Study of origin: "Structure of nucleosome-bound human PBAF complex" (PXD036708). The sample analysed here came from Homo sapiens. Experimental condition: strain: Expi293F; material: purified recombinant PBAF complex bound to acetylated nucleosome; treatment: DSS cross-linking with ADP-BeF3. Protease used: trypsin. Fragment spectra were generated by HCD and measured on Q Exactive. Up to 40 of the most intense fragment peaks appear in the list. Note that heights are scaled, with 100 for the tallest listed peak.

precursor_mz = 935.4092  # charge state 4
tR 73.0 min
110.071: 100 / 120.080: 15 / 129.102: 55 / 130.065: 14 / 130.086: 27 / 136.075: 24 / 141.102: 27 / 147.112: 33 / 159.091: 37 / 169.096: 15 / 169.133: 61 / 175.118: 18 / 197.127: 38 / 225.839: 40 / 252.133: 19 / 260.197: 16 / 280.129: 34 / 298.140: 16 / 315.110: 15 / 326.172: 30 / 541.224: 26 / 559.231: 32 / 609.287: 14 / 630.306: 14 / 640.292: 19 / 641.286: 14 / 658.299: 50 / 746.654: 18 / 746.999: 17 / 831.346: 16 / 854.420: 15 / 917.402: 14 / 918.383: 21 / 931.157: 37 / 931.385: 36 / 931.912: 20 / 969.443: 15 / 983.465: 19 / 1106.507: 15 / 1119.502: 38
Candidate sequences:
* EK[Carbamidomethyl]EDVPVEMSNGEPGC[Carbamidomethyl]HYFEQLHYNDMWLK | 0.15
* [Carbamidomethyl]-EKEDVPVEMSNGEPGC[Carbamidomethyl]HYFEQLHYNDMWLK | 0.15
Measured neutral mass: 3737.608 Da
Fragment annotation for the leading candidate:
  110.071 immonium H
  120.080 immonium F
  129.102 y1-H2O
  130.086 y1-NH3
  136.075 immonium Y
  147.112 y1
  159.091 immonium W
  169.133 int VP-CO
  197.127 int VP
  260.197 y2
  298.140 b2-NH3
  315.110 int PGC[Carbamidomethyl]
  326.172 int PVE
  541.224 b4-H2O
  559.231 b4
  630.306 a5
  640.292 b5-H2O
  641.286 b5-NH3
  658.299 b5
  746.654 y17+++
  854.420 b7
  931.157 prec-NH3++++
  969.443 y7
  983.465 b8
  1106.507 y8
  1119.502 y17++